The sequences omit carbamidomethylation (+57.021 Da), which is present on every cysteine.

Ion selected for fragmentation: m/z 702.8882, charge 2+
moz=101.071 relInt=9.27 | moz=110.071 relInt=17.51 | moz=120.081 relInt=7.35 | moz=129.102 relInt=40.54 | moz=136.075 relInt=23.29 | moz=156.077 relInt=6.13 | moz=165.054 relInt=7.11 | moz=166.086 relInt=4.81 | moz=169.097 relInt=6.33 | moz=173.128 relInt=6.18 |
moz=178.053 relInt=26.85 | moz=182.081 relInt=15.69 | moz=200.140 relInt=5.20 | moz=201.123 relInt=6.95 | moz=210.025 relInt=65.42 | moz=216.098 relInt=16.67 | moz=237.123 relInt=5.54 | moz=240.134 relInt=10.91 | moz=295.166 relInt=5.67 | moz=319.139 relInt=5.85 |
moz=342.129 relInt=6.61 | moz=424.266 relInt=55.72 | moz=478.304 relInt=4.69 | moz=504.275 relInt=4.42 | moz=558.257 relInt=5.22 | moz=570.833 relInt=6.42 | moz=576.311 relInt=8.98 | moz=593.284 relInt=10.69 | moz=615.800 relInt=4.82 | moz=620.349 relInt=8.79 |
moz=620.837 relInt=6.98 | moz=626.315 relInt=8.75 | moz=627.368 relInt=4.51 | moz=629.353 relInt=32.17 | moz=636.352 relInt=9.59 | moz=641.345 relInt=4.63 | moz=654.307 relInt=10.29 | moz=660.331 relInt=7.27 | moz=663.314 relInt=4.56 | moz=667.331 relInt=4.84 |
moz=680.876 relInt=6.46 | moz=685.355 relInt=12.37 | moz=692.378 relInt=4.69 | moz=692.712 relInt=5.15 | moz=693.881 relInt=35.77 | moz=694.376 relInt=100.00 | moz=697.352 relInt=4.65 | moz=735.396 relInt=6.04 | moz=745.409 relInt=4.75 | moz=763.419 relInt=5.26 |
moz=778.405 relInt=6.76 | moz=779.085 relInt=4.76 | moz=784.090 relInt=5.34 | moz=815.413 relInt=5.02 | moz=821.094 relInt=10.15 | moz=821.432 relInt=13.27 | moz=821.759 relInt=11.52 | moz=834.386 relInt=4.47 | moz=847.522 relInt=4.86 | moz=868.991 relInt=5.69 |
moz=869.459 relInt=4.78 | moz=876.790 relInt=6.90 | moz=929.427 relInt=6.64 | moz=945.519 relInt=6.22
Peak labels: 166.086 -> y1; 237.123 -> y2; 478.304 -> y4; 847.522 -> y7; 424.266 -> y7^2; 216.098 -> b2; 558.257 -> b5; 620.349 -> b11^2; 945.519 -> y8-NH3; 576.311 -> b10-NH3^2; 693.881 -> prec-H2O^2; 694.376 -> prec-NH3^2; 120.081 -> imm(F)
Best hit: NTNIDGRRKIAF
Probability: 0.90
Chemical formula: C60H101N21O18
Monoisotopic mass: 1403.7633 Da
Intensity explained: 34%
Backbone bonds with an ion: 5 of 11
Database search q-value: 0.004
Protein: Small ribosomal subunit protein uS13 (RPS18, P62269)
Residues: 17-28
Taxon: Homo sapiens
Observed mass: 1403.762 Da
Stretches of unproven order: N1-T2, N3-D5, G6-R8, K9-I10

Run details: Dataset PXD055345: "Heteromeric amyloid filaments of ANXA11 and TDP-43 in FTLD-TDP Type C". The biological material was derived from Homo sapiens. Recorded for this sample: material: prefrontal cortex, sarkosyl-insoluble filament extract; clinical group: FTLD-TDP type C; extract: sarkosyl-insoluble, chymotrypsin digest; fraction: 3. The protein sample was treated with chymotrypsin for digestion. Instrument and fragmentation method: Q Exactive Plus, HCD.